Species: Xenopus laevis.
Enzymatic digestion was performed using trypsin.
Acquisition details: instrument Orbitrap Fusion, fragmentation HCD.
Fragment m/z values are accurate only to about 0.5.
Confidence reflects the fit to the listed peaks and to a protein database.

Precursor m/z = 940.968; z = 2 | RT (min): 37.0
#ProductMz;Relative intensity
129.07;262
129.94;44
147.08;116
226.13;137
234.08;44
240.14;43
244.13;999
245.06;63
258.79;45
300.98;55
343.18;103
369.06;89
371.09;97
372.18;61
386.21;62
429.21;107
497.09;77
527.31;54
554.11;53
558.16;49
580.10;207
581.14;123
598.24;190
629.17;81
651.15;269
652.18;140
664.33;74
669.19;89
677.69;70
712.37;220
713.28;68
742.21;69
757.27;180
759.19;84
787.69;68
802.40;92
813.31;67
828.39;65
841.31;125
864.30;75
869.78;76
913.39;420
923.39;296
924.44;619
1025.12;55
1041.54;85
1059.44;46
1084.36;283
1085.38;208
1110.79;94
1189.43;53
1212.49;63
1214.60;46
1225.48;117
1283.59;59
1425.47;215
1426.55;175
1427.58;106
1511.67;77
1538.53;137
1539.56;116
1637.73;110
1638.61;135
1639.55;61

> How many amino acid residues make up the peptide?
Its length is 17 residues.

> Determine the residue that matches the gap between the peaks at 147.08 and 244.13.
Taking the difference yields 97.05, in agreement with proline (P), residue mass 97.05.

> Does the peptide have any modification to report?
Yes, it is modified: cyclisation to pyroglutamate on the N-terminus.

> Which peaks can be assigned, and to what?
147.08 y1
244.13 y2
343.18 y3
527.31 y5
1212.49 y11
1283.59 y12
369.06 b3
497.09 b4
598.24 b5
669.19 b6
1225.48 b11
1425.47 b13
1538.53 b14
1637.73 b15
129.07 y1-H2O
226.13 y2-H2O
580.10 b5-H2O
651.15 b6-H2O
1426.55 b13 isotope
1539.56 b14 isotope
1638.61 b15 isotope

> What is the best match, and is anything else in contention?
(pyro)-QEQQTAKPSEDEAIVPK
Conf.: almost certain

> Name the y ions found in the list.
y1, y2, y3, y5, y11 and y12.